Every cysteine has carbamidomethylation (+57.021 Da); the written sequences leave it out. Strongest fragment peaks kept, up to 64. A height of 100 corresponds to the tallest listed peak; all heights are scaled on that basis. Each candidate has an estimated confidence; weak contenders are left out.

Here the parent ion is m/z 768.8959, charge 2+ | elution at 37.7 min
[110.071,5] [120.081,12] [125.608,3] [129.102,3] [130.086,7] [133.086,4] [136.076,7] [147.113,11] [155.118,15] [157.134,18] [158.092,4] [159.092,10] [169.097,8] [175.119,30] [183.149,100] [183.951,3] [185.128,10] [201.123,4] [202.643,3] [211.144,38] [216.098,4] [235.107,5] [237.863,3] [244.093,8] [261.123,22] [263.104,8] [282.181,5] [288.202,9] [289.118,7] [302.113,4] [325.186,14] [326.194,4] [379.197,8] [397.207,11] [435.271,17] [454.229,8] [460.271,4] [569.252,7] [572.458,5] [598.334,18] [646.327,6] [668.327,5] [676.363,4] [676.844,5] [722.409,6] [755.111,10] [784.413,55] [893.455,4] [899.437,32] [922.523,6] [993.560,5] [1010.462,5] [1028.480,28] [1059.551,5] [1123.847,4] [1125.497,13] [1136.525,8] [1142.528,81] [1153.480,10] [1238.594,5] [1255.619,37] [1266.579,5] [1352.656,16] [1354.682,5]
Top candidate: LAPLNEDWYFIR
Posterior probability: 0.99
Alternatives: none in contention
Chemical formula: C74H105N17O19
Theoretical neutral mass: 1535.7773 Da
Error: -0.0 ppm
Share of listed intensity explained: 73%
Cleavages seen: 10 of 11
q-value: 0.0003
Observed mass: 1535.777 Da
Fragment annotation:
- 120.081: imm. F
- 136.076: imm. Y
- 157.134: a_2+
- 158.092: y_1-NH3+
- 159.092: imm. W
- 169.097: int. AP
- 175.119: y_1+
- 183.149: int. PL-CO
- 185.128: b_2+
- 211.144: int. PL
- 216.098: int. NE-CO
- 244.093: int. NE
- 282.181: b_3+
- 288.202: y_2+
- 302.113: int. DW
- 325.186: int. PLN
- 435.271: y_3+
- 454.229: int. PLNE
- 569.252: int. PLNED
- 598.334: y_4+
- 668.327: y_10-NH3++
- 784.413: y_5+
- 899.437: y_6+
- 1028.480: y_7+
- 1125.497: y_8-NH3+
- 1142.528: y_8+
- 1238.594: y_9-NH3+
- 1255.619: y_9+
- 1352.656: y_10+

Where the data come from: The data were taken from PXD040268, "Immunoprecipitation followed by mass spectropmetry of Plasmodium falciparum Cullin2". Organism of origin: Plasmodium falciparum 3D7. Recorded for this sample: material: asexual blood-stage parasites (saponin-isolated); genotype: PfCullin-2-cDDHA knock-in (HA-tagged); treatment: bait PfCullin-2-HA; extract: anti-HA immunoprecipitate. The proteins had been digested by trypsin. Fragmentation was carried out by HCD, with Q Exactive HF as the instrument.